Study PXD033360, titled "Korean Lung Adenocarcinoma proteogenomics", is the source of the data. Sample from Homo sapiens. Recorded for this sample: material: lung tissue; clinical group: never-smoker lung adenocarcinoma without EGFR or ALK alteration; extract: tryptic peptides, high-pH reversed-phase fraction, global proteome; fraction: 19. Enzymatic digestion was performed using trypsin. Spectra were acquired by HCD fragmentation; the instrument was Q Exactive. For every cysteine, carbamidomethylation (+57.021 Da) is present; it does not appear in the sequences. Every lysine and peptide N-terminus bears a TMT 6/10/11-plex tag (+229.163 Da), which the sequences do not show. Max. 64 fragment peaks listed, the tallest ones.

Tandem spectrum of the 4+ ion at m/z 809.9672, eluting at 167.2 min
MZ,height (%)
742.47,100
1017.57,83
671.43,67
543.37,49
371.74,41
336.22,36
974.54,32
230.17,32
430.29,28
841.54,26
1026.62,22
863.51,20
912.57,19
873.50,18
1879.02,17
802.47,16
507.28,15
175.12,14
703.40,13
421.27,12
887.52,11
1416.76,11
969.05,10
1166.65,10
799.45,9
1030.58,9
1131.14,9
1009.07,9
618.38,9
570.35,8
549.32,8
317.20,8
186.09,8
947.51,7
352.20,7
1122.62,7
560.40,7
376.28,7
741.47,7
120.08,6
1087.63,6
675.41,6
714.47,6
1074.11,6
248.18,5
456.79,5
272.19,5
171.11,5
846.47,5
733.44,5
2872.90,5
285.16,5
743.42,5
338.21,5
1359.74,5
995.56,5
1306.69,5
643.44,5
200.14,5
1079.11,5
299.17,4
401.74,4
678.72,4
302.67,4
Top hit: SLLQAVANLPYKGGNTLTGM(+15.99)ALNFIR [probable]
Modified residues: oxidation on M20 | Molecular formula: C140[13C]8H244N36[15N]2O40S | Intensity explained: 52% | Source protein: Collagen alpha-1(XII) chain (COL12A1, Q99715) | Organism: Homo sapiens | Observed mass: 3235.840 Da | Stretches of unproven order: L9-M20, A21-L22, N23-I25
Ions assigned:
imm F	120.08
y1	175.12
whole tag	230.17
internal-VAN	285.16
internal-QAV	299.17
b1	317.20
b2	430.29
b3	543.37
y4	549.32
internal-PYK	618.38
a4	643.44
b4	671.43
internal-PYKG	675.41
a5	714.47
y6	733.44
b5	742.47
b6	841.54
internal-PYKGGN	846.47
y8-CH4SO	873.50
b7	912.57
y9-CH4SO	974.54
b8	1026.62
y10-CH4SO	1087.63
y13-CH4SO	1359.74
y14-CH4SO	1416.76